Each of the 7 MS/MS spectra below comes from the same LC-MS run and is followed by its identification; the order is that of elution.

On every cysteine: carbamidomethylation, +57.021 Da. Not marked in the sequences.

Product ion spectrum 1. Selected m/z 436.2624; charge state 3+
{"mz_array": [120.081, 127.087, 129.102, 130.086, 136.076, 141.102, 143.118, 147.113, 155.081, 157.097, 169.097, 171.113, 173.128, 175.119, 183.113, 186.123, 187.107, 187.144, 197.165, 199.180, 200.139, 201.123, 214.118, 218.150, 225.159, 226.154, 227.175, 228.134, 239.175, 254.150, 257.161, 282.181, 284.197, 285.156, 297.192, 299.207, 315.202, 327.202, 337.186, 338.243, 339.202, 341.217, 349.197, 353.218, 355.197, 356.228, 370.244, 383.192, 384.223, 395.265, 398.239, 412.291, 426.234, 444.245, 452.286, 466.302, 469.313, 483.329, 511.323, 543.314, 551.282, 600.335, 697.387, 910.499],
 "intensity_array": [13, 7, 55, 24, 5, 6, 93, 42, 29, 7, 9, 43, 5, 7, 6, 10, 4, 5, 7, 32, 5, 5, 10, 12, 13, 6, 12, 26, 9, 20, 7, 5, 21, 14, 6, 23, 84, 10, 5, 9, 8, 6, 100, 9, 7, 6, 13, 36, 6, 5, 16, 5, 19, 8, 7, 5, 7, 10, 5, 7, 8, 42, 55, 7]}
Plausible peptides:
* GLLLGGVPGVEPAK | 99%
Calculated monoisotopic mass: 1305.7656 Da
Precursor mass error: -0.2 ppm
Order taken from the database: G1-L2
Peak labels:
- 349.20: y7++
- 143.12: a2
- 315.20: y3
- 697.39: y7
- 129.10: y1-H2O
- 171.11: b2
- 147.11: y1
- 600.34: y6
- 383.19: int(PGVE)
- 199.18: int(LL-CO)
- 155.08: int(PG)
- 228.13: int(LGG)
- 130.09: y1-NH3
- 284.20: b3
- 254.15: int(GVP)
- 426.23: y4-H2O
- 218.15: y2
- 227.18: int(LL)
- 214.12: int(GGV)
- 327.20: int(LGGV)
- 483.33: a6
- 169.10: int(PA)
- 353.22: int(VPGV)
- 444.25: y4
- 551.28: int(PGVEPA)
- 910.50: y10
- 127.09: int(PG-CO)
- 157.10: int(GV)
- 543.31: y5
- 297.19: y3-H2O
- 341.22: int(LLGG)
- 141.10: int(PA-CO)
- 201.12: y2-NH3
- 200.14: y2-H2O
- 511.32: b6

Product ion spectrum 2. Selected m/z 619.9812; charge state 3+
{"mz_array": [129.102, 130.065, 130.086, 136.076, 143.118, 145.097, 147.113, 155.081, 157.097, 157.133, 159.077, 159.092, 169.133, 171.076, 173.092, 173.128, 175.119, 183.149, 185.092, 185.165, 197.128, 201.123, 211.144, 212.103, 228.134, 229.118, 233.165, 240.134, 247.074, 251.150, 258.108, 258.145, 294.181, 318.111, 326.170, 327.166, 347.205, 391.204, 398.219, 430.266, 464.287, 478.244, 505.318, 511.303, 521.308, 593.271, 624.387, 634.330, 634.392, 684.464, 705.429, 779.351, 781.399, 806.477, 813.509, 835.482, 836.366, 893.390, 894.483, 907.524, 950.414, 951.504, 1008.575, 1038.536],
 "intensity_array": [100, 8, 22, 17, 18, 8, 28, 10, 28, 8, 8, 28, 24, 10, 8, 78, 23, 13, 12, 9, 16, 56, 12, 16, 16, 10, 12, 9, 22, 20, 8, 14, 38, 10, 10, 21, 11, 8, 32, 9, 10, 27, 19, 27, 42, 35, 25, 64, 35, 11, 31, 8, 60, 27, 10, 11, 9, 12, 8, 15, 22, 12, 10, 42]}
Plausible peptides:
* GVMDATSSTTTTALGGIFK | 99%
Calculated monoisotopic mass: 1856.9190 Da
Precursor mass error: +1.5 ppm
Order taken from the database: G1-V2, M3-T9, G16-I17
Peak labels:
- 129.10: a2
- 521.31: y5
- 294.18: y2
- 634.39: y6
- 705.43: y7
- 157.10: b2
- 147.11: y1
- 806.48: y8
- 130.09: y1-NH3
- 228.13: int(LGG)
- 907.52: y9
- 318.11: int(MDA)
- 1008.58: y10
- 464.29: y4

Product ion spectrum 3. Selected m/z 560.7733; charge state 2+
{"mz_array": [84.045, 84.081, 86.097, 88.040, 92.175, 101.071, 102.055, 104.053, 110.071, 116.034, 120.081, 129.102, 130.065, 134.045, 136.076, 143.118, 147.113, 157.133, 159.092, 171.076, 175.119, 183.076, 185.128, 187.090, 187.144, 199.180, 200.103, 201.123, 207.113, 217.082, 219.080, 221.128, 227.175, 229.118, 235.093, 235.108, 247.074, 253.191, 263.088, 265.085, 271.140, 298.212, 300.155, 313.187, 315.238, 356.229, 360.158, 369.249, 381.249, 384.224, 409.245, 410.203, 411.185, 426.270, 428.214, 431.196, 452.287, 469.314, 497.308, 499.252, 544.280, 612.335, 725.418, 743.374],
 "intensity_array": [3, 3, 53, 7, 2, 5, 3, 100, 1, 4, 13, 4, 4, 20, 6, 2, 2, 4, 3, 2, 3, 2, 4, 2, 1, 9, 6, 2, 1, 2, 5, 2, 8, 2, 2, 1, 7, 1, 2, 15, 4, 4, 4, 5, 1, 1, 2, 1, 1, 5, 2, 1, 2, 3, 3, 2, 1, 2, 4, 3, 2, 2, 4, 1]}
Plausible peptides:
* ILAQALDMMD | 99%
Calculated monoisotopic mass: 1119.5304 Da
Precursor mass error: +1.5 ppm
Order taken from the database: L6-D7
Peak labels:
- 104.05: imm. M
- 86.10: imm. L/I
- 134.05: y1
- 265.09: y2
- 199.18: a2
- 227.18: b2
- 88.04: imm. D
- 247.07: y2-H2O
- 200.10: int(AQ)
- 384.22: int(LAQA)
- 313.19: int(LAQ)
- 101.07: imm. Q
- 497.31: b5
- 185.13: int(LA)
- 725.42: b7
- 271.14: int(AQA)
- 157.13: int(LA-CO)
- 116.03: y1-H2O
- 298.21: b3
- 300.16: int(ALD)
- 84.05: imm. Q-NH3
- 428.21: int(QALD)
- 426.27: b4
- 360.16: int(LDM)
- 235.09: int(MM-CO)
- 409.25: b4-NH3
- 201.12: int(LD-CO)
- 469.31: a5
- 431.20: int(ALDM)
- 229.12: int(LD)
- 263.09: int(MM)

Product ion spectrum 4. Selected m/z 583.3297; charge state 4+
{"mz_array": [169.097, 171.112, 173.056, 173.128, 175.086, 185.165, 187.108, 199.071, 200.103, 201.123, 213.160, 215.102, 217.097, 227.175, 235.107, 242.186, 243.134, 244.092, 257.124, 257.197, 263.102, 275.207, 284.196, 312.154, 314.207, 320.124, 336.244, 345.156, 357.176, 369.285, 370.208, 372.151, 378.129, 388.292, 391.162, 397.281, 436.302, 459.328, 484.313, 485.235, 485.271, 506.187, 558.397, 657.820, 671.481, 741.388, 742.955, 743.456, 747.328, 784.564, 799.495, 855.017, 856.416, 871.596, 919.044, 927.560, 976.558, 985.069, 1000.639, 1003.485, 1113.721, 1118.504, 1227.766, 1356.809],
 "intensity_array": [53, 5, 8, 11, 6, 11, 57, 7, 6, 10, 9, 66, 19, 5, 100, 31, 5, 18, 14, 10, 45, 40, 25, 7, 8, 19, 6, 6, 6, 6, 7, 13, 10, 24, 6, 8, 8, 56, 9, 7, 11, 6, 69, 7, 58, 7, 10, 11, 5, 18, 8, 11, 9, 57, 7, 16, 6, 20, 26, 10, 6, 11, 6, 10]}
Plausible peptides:
* VDFDGAQLKENLESLLVALKK | 99%
Calculated monoisotopic mass: 2329.2893 Da
Precursor mass error: +0.2 ppm
Order taken from the database: V1-D2, G5-Q7
Peak labels:
- 235.11: int(DF-CO)
- 558.40: y5
- 215.10: b2
- 671.48: y6
- 871.60: y8
- 187.11: a2
- 459.33: y4
- 263.10: int(DF)
- 275.21: y2
- 242.19: int(LK)
- 1000.64: y9
- 284.20: int(LVA)
- 388.29: y3
- 985.07: y18++
- 320.12: int(FDG)
- 244.09: int(EN)
- 784.56: y7
- 927.56: y17++
- 257.12: int(GAQ)
- 372.15: int(DGAQ)
- 743.46: y13++ iso1
- 173.13: int(SL-CO)
- 485.27: int(LKEN)
- 185.17: int(LV-CO)
- 855.02: y15-NH3++
- 378.13: int(DFD)
- 201.12: int(SL)
- 1356.81: y12
- 742.96: y13++
- 257.20: y2-H2O
- 213.16: int(LV)
- 799.50: y14++
- 397.28: int(LLVA)
- 173.06: int(DG)
- 436.30: y8++
- 314.21: int(SLL)
- 919.04: y17-NH3++
- 370.21: int(GAQL)
- 336.24: y6++
- 1227.77: y11
- 391.16: int(FDGA)
- 976.56: y18-NH3++
- 357.18: int(ENL)
- 1113.72: y10
- 200.10: int(AQ)
- 243.13: int(LE)
- 227.18: int(LL)
- 171.11: int(VA)

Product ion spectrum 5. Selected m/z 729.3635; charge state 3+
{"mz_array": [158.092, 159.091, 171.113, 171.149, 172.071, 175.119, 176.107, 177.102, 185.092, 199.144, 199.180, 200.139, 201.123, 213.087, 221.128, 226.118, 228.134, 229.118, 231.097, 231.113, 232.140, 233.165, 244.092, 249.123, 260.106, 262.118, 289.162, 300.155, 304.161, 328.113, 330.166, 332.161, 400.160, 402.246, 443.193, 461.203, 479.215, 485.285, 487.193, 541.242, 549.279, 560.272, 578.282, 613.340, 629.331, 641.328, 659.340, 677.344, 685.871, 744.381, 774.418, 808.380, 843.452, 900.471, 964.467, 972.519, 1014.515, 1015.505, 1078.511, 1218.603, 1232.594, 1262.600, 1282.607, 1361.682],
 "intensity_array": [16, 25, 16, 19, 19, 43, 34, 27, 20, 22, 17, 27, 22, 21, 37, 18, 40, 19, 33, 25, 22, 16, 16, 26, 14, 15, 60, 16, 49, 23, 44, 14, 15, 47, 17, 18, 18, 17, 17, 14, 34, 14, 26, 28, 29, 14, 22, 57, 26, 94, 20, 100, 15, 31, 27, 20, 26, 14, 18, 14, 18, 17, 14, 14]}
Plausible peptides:
* FTTEVVVQGFNGVMQM(ox)LGGR | 90%
* FTTEVVVQGFNGVM(ox)QMLGGR | 5%
The site of the modification is ambiguous.
Calculated monoisotopic mass: 2185.0660 Da
Precursor mass error: +1.2 ppm
Order taken from the database: F1-T2, T3-E4, V7-Q8, G9-F10, G12-V13, M14-Q15
Peak labels for the leading candidate:
- 808.38: y7
- 744.38: y7-CH4SO
- 289.16: y3
- 677.34: b6
- 402.25: y4
- 330.17: int(TEV)
- 175.12: y1
- 228.13: int(VQ)
- 221.13: a2
- 549.28: y5
- 231.10: int(TE)
- 900.47: y9-CH4SO
- 613.34: y6-CH4SO
- 200.14: int(VQ-CO)
- 964.47: y9
- 578.28: b5
- 249.12: b2
- 1014.52: y10-CH4SO
- 231.11: b2-H2O
- 659.34: b6-H2O
- 201.12: int(EV-CO)
- 199.14: int(VV)
- 232.14: y2
- 213.09: int(TE-H2O)
- 229.12: int(EV)
- 171.15: int(VV-CO)
- 172.07: int(NG)
- 1078.51: y10
- 461.20: b4-H2O
- 479.22: b4
- 1262.60: b12-NH3
- 485.29: y5-CH4SO
- 171.11: int(LG)
- 158.09: y1-NH3
- 262.12: int(FN)
- 843.45: y8-CH4SO
- 260.11: int(MQ)
- 1361.68: b13-NH3
- 332.16: b3-H2O
- 1282.61: y12
- 1218.60: y12-CH4SO
- 560.27: b5-H2O

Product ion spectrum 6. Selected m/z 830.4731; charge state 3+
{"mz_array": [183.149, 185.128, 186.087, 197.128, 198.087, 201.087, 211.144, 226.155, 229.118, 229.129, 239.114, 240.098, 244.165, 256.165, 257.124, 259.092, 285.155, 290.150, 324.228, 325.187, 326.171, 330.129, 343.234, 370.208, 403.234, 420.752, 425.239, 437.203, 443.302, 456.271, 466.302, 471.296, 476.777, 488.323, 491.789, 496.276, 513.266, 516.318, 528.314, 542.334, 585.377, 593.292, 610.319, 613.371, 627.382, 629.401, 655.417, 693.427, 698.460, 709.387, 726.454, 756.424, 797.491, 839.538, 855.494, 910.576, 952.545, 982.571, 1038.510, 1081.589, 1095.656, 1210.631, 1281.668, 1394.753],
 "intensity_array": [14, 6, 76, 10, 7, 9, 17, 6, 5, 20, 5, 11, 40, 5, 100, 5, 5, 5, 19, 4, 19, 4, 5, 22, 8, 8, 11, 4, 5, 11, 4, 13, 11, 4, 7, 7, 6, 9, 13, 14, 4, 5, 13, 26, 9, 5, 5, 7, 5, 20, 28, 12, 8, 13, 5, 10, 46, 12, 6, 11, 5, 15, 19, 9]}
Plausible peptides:
* NAALPILFAALLAEEPVEVANVPK | 99%
Calculated monoisotopic mass: 2488.3941 Da
Precursor mass error: +1.3 ppm
Order taken from the database: N1-A2, P5-L7, F8-A10, A20-N21, P23-K24
Peak labels:
- 257.12: b3
- 186.09: b2
- 952.55: y9
- 244.17: y2
- 613.37: int(PILFAA)
- 370.21: b4
- 229.13: a3
- 326.17: int(EPV)
- 324.23: int(LPI)
- 1281.67: y12
- 211.14: int(LP)
- 1210.63: y11
- 183.15: int(LP-CO)
- 542.33: int(PILFA)
- 610.32: int(PVEVAN)
- 528.31: y5
- 471.30: int(PILF)
- 756.42: y7
- 982.57: b10
- 476.78: y9++
- 240.10: b3-NH3
- 1081.59: y10
- 425.24: int(PVEV)
- 197.13: int(PV)
- 627.38: y6
- 1394.75: y13
- 201.09: int(AE)
- 403.23: int(LFAA)
- 693.43: b7
- 496.28: int(PVEVA)
- 226.16: y2-H2O
- 185.13: int(AL)
- 256.17: int(AAL)
- 1095.66: b11
- 239.11: b3-H2O
- 229.12: int(VE)
- 855.49: y8
- 259.09: int(EE)
- 343.23: y3
- 285.16: int(VAN)
- 290.15: int(FAA)
- 330.13: int(AEE)

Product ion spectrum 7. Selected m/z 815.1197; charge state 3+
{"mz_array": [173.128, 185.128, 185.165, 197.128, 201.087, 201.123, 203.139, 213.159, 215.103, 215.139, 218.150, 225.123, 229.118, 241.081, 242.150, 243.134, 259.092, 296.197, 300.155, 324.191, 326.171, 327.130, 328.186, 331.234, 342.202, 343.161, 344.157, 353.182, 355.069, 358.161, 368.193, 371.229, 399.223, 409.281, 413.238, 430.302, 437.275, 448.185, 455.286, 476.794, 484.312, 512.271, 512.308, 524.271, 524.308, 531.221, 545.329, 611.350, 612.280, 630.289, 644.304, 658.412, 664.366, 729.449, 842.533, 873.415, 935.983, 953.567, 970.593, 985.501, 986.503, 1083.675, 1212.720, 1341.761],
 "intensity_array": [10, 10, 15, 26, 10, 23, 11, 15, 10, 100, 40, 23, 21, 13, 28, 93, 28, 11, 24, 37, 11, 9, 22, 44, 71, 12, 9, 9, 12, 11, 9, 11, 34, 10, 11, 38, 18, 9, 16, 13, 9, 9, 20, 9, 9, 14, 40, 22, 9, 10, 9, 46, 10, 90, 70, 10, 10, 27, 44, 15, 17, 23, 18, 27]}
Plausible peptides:
* EIVISTGMATVEEIQLALDVLAK | 99%
Calculated monoisotopic mass: 2442.3291 Da
Precursor mass error: +3.3 ppm
Order taken from the database: E1-I2, S5-V11, A22-K23
Peak labels:
- 215.14: a2
- 243.13: b2
- 729.45: y7
- 342.20: b3
- 842.53: y8
- 658.41: y6
- 970.59: y9
- 331.23: y3
- 218.15: y2
- 545.33: y5
- 430.30: y4
- 324.19: b3-H2O
- 399.22: int(ALDV)
- 259.09: int(EE)
- 242.15: int(IQ)
- 1341.76: y12
- 953.57: y9-NH3
- 300.16: int(ALD)
- 225.12: b2-H2O
- 1083.68: y10
- 201.12: y2-NH3
- 328.19: int(LDV)
- 229.12: int(VE)
- 437.28: b4-H2O
- 1212.72: y11
- 986.50: b10-H2O iso1
- 455.29: b4
- 213.16: int(IV)
- 185.17: int(IV-CO)
- 985.50: b10-H2O
- 476.79: y9-H2O++
- 241.08: int(EE-H2O)
- 358.16: int(VEE)
- 413.24: int(LALD)
- 185.13: int(LA)
- 215.10: int(DV)
- 524.31: b5-H2O

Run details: The sample was taken from Aliivibrio salmonicida LFI1238. The sample: strain: LFI1238; medium: minimal medium with 1% beta-chitin as sole carbon source; time: mid-exponential phase. The proteins had been digested by trypsin. For these measurements the instrument was Q Exactive and fragmentation was done by HCD.